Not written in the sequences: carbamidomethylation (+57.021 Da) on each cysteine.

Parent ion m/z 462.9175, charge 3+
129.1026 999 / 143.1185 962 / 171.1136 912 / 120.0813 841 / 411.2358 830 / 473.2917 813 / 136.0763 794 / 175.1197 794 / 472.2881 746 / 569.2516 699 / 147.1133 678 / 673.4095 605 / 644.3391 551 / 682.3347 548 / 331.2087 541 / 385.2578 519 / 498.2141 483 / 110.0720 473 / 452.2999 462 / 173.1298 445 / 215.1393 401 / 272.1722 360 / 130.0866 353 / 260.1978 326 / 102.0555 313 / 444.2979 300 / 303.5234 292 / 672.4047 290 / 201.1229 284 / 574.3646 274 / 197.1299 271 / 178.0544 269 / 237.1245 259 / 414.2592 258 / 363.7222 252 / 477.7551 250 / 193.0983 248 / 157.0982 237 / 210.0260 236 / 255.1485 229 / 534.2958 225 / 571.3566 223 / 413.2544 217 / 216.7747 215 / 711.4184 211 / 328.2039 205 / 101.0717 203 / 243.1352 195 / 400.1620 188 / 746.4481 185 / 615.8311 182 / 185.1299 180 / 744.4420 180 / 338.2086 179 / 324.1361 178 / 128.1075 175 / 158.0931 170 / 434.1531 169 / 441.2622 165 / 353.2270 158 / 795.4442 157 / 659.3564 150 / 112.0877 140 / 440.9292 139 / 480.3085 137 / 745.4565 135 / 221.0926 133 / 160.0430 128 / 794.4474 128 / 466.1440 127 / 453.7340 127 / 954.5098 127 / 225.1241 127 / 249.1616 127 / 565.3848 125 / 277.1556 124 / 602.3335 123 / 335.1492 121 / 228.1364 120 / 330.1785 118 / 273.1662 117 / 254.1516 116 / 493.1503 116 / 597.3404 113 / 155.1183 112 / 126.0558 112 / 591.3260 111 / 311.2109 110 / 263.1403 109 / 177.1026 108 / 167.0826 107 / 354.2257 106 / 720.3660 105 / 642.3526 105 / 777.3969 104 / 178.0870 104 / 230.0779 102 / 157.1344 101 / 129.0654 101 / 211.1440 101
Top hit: VGYLDQHSVLQK (very high)
Modifications: none
Precursor error: +0.3 ppm
Bond coverage: 7 of 11
Neutral mass: 1385.731 Da
Order not shown by the fragments: D5-Q6, S8-Q11
Annotation: {"immonium Q": 101.0717, "immonium H": 110.0720, "a2": 129.1026, "y1-NH3": 130.0866, "immonium Y": 136.0763, "y1": 147.1133, "b2": 157.0982, "y7-H2O^2": 411.2358, "y8^2": 477.7551, "y9^2": 534.2958, "y5": 574.3646, "y10^2": 615.8311, "y11^2": 644.3391, "y6": 711.4184, "y8": 954.5098}

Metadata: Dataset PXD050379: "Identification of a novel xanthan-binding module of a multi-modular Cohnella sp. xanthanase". Biological source: Cohnella sp. Recorded for this sample: strain: 56 VKM B-36720; genome: JAZDQE000000000; material: culture supernatant (secretome); extract: in-gel tryptic digest. Cleavage enzyme: trypsin. The instrument was Q Exactive HF, and the fragmentation method was HCD.